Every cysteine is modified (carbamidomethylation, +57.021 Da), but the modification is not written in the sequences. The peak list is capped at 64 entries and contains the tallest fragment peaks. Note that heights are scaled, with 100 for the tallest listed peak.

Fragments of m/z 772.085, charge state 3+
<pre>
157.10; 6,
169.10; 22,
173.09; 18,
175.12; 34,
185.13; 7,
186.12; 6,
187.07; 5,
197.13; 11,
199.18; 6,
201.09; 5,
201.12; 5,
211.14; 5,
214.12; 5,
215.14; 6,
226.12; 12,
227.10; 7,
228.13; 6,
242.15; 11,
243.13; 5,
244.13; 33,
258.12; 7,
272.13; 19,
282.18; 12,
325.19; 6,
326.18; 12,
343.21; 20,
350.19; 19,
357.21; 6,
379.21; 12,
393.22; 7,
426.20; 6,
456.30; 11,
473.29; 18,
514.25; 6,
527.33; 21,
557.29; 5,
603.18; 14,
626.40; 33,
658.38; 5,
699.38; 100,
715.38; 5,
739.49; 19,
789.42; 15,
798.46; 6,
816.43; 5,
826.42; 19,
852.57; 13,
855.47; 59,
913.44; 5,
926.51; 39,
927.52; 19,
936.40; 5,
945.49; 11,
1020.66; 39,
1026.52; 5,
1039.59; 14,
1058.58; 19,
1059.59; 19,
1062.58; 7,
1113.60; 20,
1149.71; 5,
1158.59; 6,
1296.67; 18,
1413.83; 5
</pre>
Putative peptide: TAALFSAATEVGGVIAGVPEAQVR (probable)
Modified residues: none
Calculated mass: 2313.2329 Da
Intensity explained: 48%
Backbone bonds with an ion: 10 of 23
Taxon: Ruegeria pomeroyi
Observed mass: 2313.233 Da
Stretches of unproven order: T1-A2, F5-V14, P19-E20, A21-V23
Peak identities: 157.10: internal-VG, 173.09: b2+, 175.12: y1+, 185.13: internal-AL, 197.13: internal-VP, 201.09: internal-EA, 214.12: internal-VGG, 226.12: b3-H2O+, 227.10: internal-PE, 228.13: internal-QV, 242.15: internal-IAG, 244.13: b3+, 325.19: internal-AGVP, 350.19: y6++, 357.21: b4+, 426.20: internal-PEAQ, 473.29: y4+, 699.38: y6+, 715.38: b8-H2O+, 798.46: y7+, 816.43: b9-H2O+, 855.47: y8+, 926.51: y9+, 1039.59: y10+, 1062.58: y22-H2O++, 1158.59: b13-H2O+

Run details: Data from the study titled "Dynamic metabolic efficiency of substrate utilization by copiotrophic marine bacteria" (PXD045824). The study's record names Alteromonas macleodii and Ruegeria pomeroyi DSS-3. Recorded for this sample: strain: DSS-3; material: cells; medium: acetate. Protease: trypsin. Spectrometer: Orbitrap Fusion.